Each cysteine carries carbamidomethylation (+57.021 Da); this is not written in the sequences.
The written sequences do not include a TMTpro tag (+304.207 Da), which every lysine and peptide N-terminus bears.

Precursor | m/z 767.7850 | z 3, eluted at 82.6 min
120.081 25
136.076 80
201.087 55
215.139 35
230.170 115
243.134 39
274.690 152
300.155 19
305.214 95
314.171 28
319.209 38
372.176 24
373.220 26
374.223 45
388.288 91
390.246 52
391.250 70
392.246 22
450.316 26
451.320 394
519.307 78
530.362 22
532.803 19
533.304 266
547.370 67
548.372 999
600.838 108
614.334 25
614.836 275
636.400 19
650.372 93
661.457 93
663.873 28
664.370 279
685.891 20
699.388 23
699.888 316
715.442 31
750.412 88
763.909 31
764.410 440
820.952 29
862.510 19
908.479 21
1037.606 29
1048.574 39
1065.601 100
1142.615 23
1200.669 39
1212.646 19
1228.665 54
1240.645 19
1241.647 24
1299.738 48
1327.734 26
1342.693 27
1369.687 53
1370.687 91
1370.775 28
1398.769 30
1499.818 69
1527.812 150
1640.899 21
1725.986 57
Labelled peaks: 548.372: y2; 764.410: b11²⁺; 451.320: y1; 699.888: b10²⁺; 664.370: b9²⁺; 614.836: b8²⁺; 533.304: b7²⁺; 274.690: y2²⁺; 1527.812: b11; 1065.601: b7; 305.214: intact tag; 661.457: y3; 136.076: immonium Y; 1499.818: a11; 201.087: int AE; 1228.665: b8; 1299.738: a9; 1048.574: b7-NH3; 1200.669: a8; 243.134: int EI; 215.139: int EI-CO; 715.442: b4-NH3; 1398.769: b10; 820.952: b12²⁺; 1037.606: a7; 1370.775: a10; 314.171: int AEI; 1327.734: b9; 120.081: immonium F; 530.362: y2-H2O; 1640.899: b12; 300.155: int VAE; 862.510: b5-NH3
Call: RLSAFGEYVAEILPK
Match confidence: very strong, 98%
Formula: C95[13C]14H175N21[15N]4O28
Precursor mass error: -2.5 ppm
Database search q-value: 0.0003
Neutral mass: 2300.333 Da

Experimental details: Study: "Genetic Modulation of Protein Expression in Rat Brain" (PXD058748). The sample material stems from Rattus norvegicus. Conditions of this sample: material: whole brain. Protease used: trypsin. The peptide ions were fragmented by HCD; the mass spectrometer was Orbitrap Fusion.